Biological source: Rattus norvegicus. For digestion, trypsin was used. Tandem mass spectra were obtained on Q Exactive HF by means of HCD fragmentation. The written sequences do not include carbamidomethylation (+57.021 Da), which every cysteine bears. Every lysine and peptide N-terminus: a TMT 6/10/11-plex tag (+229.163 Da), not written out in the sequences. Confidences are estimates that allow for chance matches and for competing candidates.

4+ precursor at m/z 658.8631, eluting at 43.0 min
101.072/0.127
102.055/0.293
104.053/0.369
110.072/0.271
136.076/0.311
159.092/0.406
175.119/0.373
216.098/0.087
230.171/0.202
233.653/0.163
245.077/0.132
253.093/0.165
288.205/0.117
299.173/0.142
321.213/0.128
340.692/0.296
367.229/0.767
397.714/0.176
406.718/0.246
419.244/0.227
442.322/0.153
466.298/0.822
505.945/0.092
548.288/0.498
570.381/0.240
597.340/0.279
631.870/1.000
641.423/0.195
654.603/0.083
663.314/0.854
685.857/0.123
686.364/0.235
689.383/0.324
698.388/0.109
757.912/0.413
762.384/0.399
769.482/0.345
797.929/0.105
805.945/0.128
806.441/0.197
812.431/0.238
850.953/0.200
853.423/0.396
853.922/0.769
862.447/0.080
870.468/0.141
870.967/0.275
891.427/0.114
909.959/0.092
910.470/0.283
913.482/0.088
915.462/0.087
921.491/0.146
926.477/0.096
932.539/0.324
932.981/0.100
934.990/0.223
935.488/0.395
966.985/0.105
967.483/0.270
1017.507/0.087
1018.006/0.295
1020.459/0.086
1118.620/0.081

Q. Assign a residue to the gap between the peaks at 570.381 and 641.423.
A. The two peaks differ by 71.042; this matches alanine (A), residue mass 71.037.

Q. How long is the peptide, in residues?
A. Peptide length = 17 residues.

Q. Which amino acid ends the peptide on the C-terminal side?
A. R, that is, arginine.

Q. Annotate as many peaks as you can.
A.
- 175.119: y1 +R
- 631.870: y8++
- 689.383: y9++ +D
- 757.912: y10++ +H
- 850.953: y11++ +W
- 442.322: b2 +LV
- 570.381: b3 +Q
- 641.423: b4 +A
- 769.482: b5 +Q
- 932.539: b6 +Y
- 1118.620: b7 +W
- 685.857: b9++ +HD
- 548.288: y4-H2O
- 654.603: precursor-NH3++++
- 299.173: int(VQA)
- 101.072: imm Q
- 102.055: imm E
- 110.072: imm H
- 136.076: imm Y
- 159.092: imm W
- 230.171: cleaved tag

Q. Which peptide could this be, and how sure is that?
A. LVQAQYWHDPIKEEVYR
Probability correct: 99%

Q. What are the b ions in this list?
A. b2, b3, b4, b5, b6, b7 and b9.

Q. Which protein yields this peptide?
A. Palmitoyl-protein thioesterase 1 (Ppt1, P45479), residues 180 to 196.

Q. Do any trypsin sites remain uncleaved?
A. The missed-cleavage count is 1, with no cut after K12.

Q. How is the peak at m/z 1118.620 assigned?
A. m/z 1118.620 is identified as b7, representing the first 7 residues (LVQAQYW), charge 1+.